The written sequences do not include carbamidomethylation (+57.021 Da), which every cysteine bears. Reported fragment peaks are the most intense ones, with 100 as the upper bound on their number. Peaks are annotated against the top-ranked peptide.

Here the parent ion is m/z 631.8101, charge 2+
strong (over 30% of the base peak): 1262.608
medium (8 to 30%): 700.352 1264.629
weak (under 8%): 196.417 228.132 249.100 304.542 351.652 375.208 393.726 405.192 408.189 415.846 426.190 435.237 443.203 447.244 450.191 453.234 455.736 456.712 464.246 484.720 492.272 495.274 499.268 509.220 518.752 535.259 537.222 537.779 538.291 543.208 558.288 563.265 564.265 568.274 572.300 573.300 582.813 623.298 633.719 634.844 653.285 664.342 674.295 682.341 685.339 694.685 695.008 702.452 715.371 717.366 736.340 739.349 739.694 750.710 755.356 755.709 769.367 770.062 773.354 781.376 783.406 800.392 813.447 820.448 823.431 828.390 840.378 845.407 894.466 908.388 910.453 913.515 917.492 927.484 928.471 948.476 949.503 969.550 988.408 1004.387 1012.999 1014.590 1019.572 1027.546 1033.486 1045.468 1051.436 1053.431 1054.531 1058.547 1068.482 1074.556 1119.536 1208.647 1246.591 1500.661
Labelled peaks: 1262.61 is p; 700.35 is y(5); 813.45 is y(6); 927.48 is y(7); 435.24 is y(3); 1074.56 is y(8); 623.30 is p-NH3++; 537.78 is y(8)++; 828.39 is b(7); 464.25 is y(7)++; 455.74 is y(7)-NH3++; 563.27 is b(5); 910.45 is y(7)-NH3; 572.30 is y(4); 988.41 is b(8); 800.39 is a(7); 674.30 is b(6)-NH3
Call: GMFNIQHCKK [0.99]
Molecular formula: C54H87N17O14S2; Calculated mass: 1261.6060 Da; Precursor error: -0.3 ppm; Bonds covered: 7 of 9; Protein match: Alpha-1-antitrypsin (SERPINA1, P01009); Observed mass: 1261.606 Da

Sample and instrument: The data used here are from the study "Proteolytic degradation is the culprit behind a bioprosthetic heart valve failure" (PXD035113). Taxonomy: Homo sapiens. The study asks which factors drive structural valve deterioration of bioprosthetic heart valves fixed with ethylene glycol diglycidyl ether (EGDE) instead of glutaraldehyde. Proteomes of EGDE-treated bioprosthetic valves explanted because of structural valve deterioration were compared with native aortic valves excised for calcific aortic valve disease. The digestion used trypsin. Note that the instrument was maXis.